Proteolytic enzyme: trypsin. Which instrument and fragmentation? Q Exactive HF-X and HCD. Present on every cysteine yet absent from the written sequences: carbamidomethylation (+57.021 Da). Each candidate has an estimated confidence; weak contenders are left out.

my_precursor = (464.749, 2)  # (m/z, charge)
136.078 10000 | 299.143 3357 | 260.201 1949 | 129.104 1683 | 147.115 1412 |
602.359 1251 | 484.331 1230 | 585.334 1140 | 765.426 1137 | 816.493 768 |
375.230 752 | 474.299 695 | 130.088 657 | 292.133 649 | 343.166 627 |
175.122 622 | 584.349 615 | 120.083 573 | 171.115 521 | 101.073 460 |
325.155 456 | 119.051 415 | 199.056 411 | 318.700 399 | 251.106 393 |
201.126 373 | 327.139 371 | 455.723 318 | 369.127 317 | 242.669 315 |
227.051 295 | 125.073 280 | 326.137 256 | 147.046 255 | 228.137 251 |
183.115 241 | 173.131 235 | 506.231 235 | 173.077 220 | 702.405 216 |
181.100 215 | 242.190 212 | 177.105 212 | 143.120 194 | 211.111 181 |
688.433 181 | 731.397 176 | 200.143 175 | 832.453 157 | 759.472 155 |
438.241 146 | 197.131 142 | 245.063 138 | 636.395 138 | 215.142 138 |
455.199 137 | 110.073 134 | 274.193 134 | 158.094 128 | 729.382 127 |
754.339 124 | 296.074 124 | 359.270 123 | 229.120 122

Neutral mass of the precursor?
It is 927.483 Da, since (m/z − 1.00728) × 2 gives that value.

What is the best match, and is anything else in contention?
YYQVDLK
Probability correct: 0.99

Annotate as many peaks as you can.
101.073 (immonium Q) | 129.104 (y1-H2O) | 130.088 (y1-NH3) | 136.078 (immonium Y) | 147.115 (y1) | 200.143 (int(QV-CO)) | 201.126 (int(DL-CO)) | 228.137 (int(QV)) | 229.120 (int(DL)) | 242.190 (y2-H2O) | 260.201 (y2) | 292.133 (int(YQ)) | 299.143 (a2) | 327.139 (b2) | 343.166 (int(QVD)) | 375.230 (y3) | 455.199 (b3) | 474.299 (y4) | 506.231 (int(YQVD)) | 584.349 (y5-H2O) | 585.334 (y5-NH3) | 602.359 (y5) | 765.426 (y6)

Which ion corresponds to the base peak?
That peak, m/z 136.078, is immonium Y: the immonium ion of tyrosine.

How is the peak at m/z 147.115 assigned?
m/z 147.115 is y1: the last residue (K), charge 1+.